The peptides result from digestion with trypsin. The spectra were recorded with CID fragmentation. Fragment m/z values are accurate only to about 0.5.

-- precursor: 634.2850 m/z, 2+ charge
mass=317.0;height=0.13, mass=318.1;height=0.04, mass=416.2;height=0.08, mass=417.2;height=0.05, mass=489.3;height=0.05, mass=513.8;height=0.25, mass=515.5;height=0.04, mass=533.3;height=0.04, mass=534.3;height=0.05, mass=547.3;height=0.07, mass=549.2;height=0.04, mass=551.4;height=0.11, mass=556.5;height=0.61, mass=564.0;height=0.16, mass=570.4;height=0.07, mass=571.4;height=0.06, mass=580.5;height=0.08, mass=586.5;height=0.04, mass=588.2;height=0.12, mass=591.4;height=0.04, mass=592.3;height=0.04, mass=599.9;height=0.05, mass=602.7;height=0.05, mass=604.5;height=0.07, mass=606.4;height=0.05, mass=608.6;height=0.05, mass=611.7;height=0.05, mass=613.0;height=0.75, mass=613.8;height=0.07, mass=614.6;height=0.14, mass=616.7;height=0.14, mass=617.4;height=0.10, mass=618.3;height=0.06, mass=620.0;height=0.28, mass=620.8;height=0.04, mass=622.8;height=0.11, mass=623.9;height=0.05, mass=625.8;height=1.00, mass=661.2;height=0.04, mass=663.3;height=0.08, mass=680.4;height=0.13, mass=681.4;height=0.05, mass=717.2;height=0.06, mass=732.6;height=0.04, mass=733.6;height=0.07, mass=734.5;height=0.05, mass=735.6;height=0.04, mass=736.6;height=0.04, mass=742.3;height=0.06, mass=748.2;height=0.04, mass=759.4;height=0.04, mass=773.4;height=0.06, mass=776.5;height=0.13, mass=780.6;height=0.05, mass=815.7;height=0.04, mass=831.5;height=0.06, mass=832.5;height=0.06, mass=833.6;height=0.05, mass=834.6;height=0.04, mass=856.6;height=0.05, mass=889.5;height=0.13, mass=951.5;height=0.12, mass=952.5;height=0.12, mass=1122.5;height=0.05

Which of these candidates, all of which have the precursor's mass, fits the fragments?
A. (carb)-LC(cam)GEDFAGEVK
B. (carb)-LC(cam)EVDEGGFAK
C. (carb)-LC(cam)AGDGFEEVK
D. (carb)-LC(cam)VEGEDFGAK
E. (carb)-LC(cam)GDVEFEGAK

Chosen: E ((carb)-LC(cam)GDVEFEGAK). Ion matches (b and y): 4 for A, 4 for B, 4 for C, 5 for D and 8 for E.

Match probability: 90%
Peak identities:
317.0	b2
489.3	b4
533.3	y5-H2O
534.3	y5-NH3
551.4	y5
556.5	y10++
570.4	b5-H2O
588.2	b5
663.3	y6-NH3
680.4	y6
681.4	y6 isotope
717.2	b6
951.5	y9